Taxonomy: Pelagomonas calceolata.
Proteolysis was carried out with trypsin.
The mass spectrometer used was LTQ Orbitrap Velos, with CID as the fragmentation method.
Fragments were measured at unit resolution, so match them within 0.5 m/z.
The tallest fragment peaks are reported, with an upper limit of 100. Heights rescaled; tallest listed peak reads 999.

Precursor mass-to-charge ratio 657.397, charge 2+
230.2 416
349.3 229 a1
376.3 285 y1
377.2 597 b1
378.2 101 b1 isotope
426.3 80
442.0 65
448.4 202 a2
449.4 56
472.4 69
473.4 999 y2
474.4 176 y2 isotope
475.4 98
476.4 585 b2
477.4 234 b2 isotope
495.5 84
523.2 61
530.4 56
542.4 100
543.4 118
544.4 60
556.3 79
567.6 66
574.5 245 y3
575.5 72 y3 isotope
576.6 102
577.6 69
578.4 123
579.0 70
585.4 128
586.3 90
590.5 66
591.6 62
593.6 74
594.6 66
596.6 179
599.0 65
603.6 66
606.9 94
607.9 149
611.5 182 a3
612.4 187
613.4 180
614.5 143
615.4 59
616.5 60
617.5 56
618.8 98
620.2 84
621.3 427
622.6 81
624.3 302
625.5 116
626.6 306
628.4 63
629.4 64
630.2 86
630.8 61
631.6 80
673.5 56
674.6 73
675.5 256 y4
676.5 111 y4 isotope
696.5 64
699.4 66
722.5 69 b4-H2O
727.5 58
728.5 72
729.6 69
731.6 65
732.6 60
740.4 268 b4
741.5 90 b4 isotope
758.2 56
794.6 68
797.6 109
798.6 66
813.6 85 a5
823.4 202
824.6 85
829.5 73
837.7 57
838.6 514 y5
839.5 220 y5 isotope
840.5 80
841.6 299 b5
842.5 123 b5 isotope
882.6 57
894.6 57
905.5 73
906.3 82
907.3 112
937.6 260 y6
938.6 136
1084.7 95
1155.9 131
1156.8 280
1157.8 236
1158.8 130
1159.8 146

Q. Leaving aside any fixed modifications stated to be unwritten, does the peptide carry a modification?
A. Affirmative: a TMT 6/10/11-plex tag on the N-terminus and a TMT 6/10/11-plex tag on K7.

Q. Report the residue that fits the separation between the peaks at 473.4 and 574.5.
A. The step is 101.1; threonine (T) has residue mass 101.0 and matches it.

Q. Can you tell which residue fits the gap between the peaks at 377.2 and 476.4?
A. Subtraction gives 99.2, which matches the residue mass of valine (V) (99.1).

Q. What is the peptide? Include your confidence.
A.
1. (tmt)-FVYTTPK(tmt) | 99%

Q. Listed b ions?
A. b1, b2, b4 and b5.

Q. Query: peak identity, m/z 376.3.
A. The ion observed at m/z 376.3 is y1. It represents the last residue (K), charge 1+.

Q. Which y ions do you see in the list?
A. y1, y2, y3, y4, y5 and y6.